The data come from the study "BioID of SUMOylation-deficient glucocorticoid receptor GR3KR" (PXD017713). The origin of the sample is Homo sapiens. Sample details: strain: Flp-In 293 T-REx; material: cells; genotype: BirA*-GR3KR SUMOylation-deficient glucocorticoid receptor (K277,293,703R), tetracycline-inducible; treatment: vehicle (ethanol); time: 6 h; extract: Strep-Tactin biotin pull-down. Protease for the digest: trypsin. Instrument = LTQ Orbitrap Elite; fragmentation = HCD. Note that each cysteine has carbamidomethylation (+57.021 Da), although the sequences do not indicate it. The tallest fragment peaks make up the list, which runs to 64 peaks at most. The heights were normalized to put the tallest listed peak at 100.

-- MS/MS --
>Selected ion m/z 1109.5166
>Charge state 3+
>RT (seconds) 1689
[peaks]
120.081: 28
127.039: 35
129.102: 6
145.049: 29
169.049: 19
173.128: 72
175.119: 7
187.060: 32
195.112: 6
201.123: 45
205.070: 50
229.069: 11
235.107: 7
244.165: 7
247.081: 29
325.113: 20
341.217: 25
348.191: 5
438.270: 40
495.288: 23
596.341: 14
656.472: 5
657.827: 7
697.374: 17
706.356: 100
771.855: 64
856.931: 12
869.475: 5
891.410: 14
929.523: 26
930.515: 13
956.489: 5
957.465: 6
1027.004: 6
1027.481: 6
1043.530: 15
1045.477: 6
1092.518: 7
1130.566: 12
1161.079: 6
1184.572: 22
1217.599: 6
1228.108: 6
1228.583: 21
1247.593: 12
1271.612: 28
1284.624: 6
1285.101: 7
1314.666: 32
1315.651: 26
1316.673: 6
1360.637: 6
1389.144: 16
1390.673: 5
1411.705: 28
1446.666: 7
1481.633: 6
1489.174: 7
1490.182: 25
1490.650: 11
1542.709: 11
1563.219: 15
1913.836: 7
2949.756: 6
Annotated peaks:
244.165 y2
341.217 y3
438.270 y4
495.288 y5
596.341 y6
869.475 y9
1043.530 y11
1130.566 y12
1217.599 y13
657.827 y14++
1411.705 y15
706.356 y15++
1027.004 y21++
1446.666 y29++
1490.182 y30++
201.123 b2
348.191 b3
129.102 y1-H2O
173.128 a2
195.112 int PP
235.107 int FS
120.081 imm. F
Proposed sequence: TVFSNGYSSPSM[Oxidation]RPDVSSPPSSSSTATTGPPPK
Reliability: 98%
Calculated monoisotopic mass: 3325.5409 Da
Error: -3.9 ppm
Intensity explained: 42%
Bonds covered: 15 of 32
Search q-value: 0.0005
From protein: Glucocorticoid receptor (NR3C1, P04150)
Organism: Homo sapiens
Precursor neutral mass: 3325.528 Da
Residues the ladder does not order: T1-V2, N5-M12, R13-S18, T25-T27, P32-K33